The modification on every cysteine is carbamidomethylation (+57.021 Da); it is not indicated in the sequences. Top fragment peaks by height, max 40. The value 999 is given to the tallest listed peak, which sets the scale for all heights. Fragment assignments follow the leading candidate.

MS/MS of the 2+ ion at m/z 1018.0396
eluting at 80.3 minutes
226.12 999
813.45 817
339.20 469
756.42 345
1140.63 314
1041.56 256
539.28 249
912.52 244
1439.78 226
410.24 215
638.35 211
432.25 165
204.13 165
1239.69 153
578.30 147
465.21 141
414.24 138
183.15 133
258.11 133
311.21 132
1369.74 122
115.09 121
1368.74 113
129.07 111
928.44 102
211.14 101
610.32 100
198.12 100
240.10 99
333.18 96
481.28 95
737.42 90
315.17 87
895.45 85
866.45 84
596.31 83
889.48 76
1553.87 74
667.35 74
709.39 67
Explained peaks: 204.13 is y2 | 333.18 is y3 | 432.25 is y4 | 756.42 is y8 | 813.45 is y9 | 912.52 is y10 | 1041.56 is y11 | 1140.63 is y12 | 1239.69 is y13 | 1368.74 is y14 | 1439.78 is y15 | 889.48 is y18^2 | 258.11 is b2 | 596.31 is b5 | 667.35 is b6 | 895.45 is b8 | 315.17 is y3-H2O | 414.24 is y4-H2O | 240.10 is b2-H2O | 465.21 is b4-H2O | 578.30 is b5-H2O | 198.12 is internal QP-CO | 226.12 is internal QP | 339.20 is internal PQI | 410.24 is internal PQIA | 539.28 is internal PQIAE | 638.35 is internal PQIAEV | 1369.74 is y14 isotope
Sequences that fit:
- EQPQIAEVVEVGPGGIVEGK	very strong
Modifications: none; Molecular formula: C89H147N23O31; Theoretical neutral mass: 2034.0633 Da; Share of listed intensity explained: 84%; From protein: Co-chaperonin GroES (groES, Q18CT6); Residues: 33-52; Organism: Clostridioides difficile; Residues the ladder does not order: E1-Q2, P3-I5, P13-I16, G19-K20

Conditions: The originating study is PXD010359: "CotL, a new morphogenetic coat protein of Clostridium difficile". Organism: Clostridioides difficile 630. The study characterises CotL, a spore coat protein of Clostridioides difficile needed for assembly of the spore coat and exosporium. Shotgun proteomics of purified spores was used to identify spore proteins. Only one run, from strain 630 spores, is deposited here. Sample conditions: strain: 630; material: spores; extract: total spore proteins, urea 8 M. The peptides result from digestion with trypsin. How were the spectra acquired? On Q Exactive HF, using HCD.